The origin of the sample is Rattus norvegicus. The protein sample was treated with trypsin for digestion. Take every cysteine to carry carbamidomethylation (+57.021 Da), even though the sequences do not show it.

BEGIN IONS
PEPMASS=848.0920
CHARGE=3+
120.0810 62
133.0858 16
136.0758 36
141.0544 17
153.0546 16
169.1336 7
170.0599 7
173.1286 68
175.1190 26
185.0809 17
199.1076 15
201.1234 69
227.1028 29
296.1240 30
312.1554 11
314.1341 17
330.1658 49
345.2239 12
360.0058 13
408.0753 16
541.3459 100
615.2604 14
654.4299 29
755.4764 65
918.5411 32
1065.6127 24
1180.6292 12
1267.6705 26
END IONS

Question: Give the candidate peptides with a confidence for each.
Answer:
#1 SLEVTMTTPESVSDFYTLPVGIR [0.90]

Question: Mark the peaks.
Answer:
- immonium F, 120.0810
- immonium Y, 136.0758
- a2, 173.1286
- y1, 175.1190
- int TP, 199.1076
- b2, 201.1234
- int PE, 227.1028
- int PES-H2O, 296.1240
- b3-H2O, 312.1554
- int PES, 314.1341
- b3, 330.1658
- y3, 345.2239
- y5, 541.3459
- int PESVSD, 615.2604
- y6, 654.4299
- y7, 755.4764
- y8, 918.5411
- y9, 1065.6127
- y10, 1180.6292
- y11, 1267.6705

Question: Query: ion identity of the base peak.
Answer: Peak at m/z 541.3459, assigned y5: the last 5 residues (PVGIR), charge 1+.

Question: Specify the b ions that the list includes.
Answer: b2 and b3.

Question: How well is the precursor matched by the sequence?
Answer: That is an error of -5.1 ppm, since the calculated m/z is 848.0964.